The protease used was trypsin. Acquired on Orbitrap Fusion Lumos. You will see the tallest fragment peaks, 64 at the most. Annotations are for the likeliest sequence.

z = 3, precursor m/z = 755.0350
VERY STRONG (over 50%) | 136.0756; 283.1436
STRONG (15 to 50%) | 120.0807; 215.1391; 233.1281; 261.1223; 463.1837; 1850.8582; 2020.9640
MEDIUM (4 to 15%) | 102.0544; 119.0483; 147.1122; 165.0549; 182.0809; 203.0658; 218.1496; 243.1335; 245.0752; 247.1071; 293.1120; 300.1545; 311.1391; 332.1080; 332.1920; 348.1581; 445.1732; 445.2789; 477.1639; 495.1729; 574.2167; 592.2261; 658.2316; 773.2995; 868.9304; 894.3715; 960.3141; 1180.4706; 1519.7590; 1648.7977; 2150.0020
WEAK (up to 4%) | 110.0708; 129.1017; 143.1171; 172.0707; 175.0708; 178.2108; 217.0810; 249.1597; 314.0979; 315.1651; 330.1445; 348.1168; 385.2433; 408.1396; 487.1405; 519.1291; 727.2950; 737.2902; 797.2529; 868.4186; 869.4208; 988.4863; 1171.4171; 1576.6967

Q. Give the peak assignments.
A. {"y18+": 2020.96, "y16+": 1850.86, "a2+": 215.14, "y19+": 2150.00, "b2+": 243.13, "b3+": 300.15, "DSE internal": 332.11, "y3+": 332.19, "y2+": 218.15, "y13+": 1519.76, "y4+": 445.28, "y14+": 1648.80, "immonium E": 102.05, "y1+": 147.11, "DSE-H2O internal": 314.10, "y15++": 868.42, "y3-NH3+": 315.17, "y1-H2O+": 129.10, "y9+": 988.49}

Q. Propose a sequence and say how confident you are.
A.
#1 IEGLDSEMIMRPSETEINAK: high